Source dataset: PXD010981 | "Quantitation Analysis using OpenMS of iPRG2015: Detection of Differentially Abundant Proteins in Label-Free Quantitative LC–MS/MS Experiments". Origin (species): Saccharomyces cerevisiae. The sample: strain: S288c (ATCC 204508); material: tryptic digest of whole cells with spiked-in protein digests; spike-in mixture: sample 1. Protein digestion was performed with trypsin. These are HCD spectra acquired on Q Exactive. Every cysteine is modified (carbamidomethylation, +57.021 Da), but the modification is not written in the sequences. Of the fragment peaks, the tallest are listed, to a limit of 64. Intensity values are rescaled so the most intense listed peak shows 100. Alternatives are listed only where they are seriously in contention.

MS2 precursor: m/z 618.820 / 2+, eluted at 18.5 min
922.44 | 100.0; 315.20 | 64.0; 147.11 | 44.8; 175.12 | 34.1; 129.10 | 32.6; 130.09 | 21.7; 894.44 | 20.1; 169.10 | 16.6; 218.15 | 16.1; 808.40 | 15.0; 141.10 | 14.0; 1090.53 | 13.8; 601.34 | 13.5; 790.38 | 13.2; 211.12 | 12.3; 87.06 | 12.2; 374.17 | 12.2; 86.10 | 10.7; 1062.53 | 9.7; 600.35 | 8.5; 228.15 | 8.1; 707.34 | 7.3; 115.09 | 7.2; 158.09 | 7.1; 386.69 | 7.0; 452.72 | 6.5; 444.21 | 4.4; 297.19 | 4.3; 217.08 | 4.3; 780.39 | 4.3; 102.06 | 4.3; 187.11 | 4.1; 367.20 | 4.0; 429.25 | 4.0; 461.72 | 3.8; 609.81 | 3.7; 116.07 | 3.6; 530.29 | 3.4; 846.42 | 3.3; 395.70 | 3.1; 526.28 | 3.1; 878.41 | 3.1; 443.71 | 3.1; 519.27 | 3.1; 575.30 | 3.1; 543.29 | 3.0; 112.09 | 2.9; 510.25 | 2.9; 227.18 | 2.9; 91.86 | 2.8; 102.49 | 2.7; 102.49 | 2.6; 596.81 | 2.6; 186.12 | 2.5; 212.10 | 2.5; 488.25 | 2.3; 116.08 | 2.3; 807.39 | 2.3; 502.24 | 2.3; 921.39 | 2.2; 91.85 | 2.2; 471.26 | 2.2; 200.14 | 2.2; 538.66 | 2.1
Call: ARYGATSTNPAK (0.99)
PTMs: none | Chemical formula: C52H85N17O18 | Explained intensity: 74% | Bonds covered: 8 of 11 | Precursor neutral mass: 1235.625 Da
Ion assignments: 147.11 = y1, 218.15 = y2, 315.20 = y3, 429.25 = y4, 530.29 = y5, 846.42 = y9, 228.15 = b2, 519.27 = b5, 707.34 = b7, 808.40 = b8, 922.44 = b9, 461.72 = b9^2+, 510.25 = b10^2+, 1090.53 = b11, 129.10 = y1-18, 130.09 = y1-17, 200.14 = y2-18, 297.19 = y3-18, 386.69 = y8-17^2+, 211.12 = b2-17, 502.24 = b5-17, 790.38 = b8-18, 395.70 = b8-18^2+, 452.72 = b9-18^2+, 894.44 = a9, 1062.53 = a11, 609.81 = prec-18^2+, 141.10 = int(PA-28), 169.10 = int(PA), 212.10 = int(NP), 87.06 = imm. N, 112.09 = imm. R-17